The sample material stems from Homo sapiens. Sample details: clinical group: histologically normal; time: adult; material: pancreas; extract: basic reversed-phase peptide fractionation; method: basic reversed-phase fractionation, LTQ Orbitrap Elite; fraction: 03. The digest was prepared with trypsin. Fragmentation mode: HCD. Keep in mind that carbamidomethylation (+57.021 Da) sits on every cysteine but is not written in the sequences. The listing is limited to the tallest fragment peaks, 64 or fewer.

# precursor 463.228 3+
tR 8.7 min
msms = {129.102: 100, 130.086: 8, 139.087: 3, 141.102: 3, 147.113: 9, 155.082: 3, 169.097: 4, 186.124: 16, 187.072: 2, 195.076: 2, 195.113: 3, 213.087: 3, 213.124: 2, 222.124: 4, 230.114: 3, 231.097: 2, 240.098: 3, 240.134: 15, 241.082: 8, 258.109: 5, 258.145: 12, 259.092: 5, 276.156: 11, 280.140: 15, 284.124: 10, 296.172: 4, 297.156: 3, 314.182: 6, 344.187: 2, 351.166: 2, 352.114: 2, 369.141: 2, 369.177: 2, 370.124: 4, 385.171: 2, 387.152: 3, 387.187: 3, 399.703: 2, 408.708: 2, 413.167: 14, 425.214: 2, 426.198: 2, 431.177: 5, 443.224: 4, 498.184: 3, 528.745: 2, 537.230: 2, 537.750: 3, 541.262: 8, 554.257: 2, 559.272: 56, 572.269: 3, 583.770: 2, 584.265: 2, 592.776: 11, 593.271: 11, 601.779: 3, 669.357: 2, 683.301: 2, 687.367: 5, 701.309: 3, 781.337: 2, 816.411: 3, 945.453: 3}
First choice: GKQEEEKPGEEK (near certain)
Modified residues: none
Molecular formula: C57H94N16O24
Calculated monoisotopic mass: 1386.6627 Da
Bond coverage: 8 of 11
Protein: Pre-mRNA-processing factor 17 (CDC40, O60508)
Protein's organism: Homo sapiens
Stretches of unproven order: G1-K2, P8-E10
What each peak is:
129.102 y1-18
130.086 y1-17
147.113 y1
155.082 int PG
169.097 b2-17
186.124 b2
187.072 int GE
230.114 int QE-28
231.097 int EE-28
240.098 int QE-18
241.082 int EE-18
258.109 int QE
258.145 y2-18
259.092 int EE
276.156 y2
280.140 y5^2
284.124 int PGE
296.172 b3-18
297.156 b3-17
314.182 b3
344.187 y6^2
369.141 int QEE-18
387.152 int QEE
387.187 y3-18
399.703 y7-18^2
408.708 y7^2
413.167 int PGEE
425.214 b4-18
426.198 b4-17
443.224 b4
528.745 y9-18^2
537.750 y9^2
541.262 y5-18
554.257 b5-18
559.272 y5
572.269 b5
592.776 y10-18^2
593.271 y10-17^2
601.779 y10^2
669.357 y6-18
683.301 b6-18
687.367 y6
701.309 b6
816.411 y7
945.453 y8